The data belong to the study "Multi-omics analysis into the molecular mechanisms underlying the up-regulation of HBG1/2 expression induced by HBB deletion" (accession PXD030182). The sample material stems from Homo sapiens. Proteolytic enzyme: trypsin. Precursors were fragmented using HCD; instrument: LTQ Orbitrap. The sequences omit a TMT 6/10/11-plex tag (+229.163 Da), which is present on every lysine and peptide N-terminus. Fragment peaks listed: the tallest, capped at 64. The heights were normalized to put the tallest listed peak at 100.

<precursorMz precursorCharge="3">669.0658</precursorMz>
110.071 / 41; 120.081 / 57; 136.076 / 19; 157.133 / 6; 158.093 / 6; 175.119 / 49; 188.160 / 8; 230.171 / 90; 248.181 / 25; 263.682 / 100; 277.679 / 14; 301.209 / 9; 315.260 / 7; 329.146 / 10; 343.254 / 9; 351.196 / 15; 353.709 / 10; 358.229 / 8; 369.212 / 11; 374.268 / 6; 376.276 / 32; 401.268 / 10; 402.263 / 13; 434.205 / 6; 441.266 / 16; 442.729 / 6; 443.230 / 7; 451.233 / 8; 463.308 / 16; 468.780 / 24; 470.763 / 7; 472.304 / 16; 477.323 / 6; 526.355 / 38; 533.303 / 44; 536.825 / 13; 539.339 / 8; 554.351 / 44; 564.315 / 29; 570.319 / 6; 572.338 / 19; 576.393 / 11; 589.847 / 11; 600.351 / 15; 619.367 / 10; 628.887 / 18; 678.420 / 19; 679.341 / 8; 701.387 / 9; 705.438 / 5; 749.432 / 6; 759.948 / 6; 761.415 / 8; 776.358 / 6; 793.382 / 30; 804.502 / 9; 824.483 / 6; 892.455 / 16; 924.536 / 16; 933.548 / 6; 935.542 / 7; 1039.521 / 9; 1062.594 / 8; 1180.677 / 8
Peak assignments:
175.119 → y1
749.432 → y6
933.548 → y8
1062.594 → y9
824.483 → y12 2+
358.229 → b1
472.304 → b4 2+
536.825 → b5 2+
572.338 → b6 2+
628.887 → b7 2+
678.420 → b8 2+
759.948 → b9 2+
158.093 → y1-NH3
136.076 → Imm-Y
230.171 → whole tag
Leading candidate: QLKDEAIVYLAQR
Probability correct: 99%
Runners-up: none found
Mods: only the fixed ones | Chemical formula: C85[13C]8H155N21[15N]2O25 | Error: -0.9 ppm | Intensity explained: 26% | Source protein: F-box/LRR-repeat protein 15 (FBXL15, Q9H469) | Position in protein: 178-190 | Organism: Homo sapiens